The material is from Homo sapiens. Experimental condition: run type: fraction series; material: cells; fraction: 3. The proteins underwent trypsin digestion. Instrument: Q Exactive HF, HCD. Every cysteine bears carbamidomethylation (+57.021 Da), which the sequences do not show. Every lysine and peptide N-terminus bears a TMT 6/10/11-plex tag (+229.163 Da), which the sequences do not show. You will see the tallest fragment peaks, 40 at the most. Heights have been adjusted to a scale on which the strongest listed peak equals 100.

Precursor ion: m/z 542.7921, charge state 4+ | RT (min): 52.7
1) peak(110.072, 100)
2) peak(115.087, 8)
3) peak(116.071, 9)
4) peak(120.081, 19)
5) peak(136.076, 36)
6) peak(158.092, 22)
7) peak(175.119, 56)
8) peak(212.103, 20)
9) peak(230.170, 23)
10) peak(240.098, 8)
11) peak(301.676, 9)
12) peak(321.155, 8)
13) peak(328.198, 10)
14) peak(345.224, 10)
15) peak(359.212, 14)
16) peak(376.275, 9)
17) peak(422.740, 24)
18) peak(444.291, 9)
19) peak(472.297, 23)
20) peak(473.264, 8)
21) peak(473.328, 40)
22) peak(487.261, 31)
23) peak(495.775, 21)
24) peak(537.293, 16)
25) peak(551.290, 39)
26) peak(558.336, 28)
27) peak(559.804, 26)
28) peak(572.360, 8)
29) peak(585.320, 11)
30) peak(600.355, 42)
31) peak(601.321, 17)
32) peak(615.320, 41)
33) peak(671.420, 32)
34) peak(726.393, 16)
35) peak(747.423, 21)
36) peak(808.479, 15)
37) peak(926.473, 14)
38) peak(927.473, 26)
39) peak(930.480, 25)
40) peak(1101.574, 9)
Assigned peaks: 175.119 y1+ +R, 345.224 y3+ +GL, 444.291 y4+ +V, 558.336 y5+ +N, 671.420 y6+ +L, 808.479 y7+ +H, 301.676 b3++ +RSE, 422.740 b5++ +LE, 487.261 b6++ +E, 1101.574 b7+ +Q, 551.290 b7++, 615.320 b8++ +Q, 158.092 y1-NH3+, 328.198 y3-NH3+, 585.320 b3-NH3+, 110.072 imm. H, 230.170 whole tag
Suggested sequence: RSELEEQQMHLNVGLR, probability 99%
PTMs: only the fixed ones
Molecular formula: C88[13C]4H155N28[15N]O29S
Calculated monoisotopic mass: 2167.1371 Da
Mass error: +1.0 ppm
Share of listed intensity explained: 52%
From protein: Cytoplasmic dynein 1 heavy chain 1 (DYNC1H1, Q14204)
Position in protein: 3191-3206
Protein's organism: Homo sapiens
Precursor neutral mass: 2167.139 Da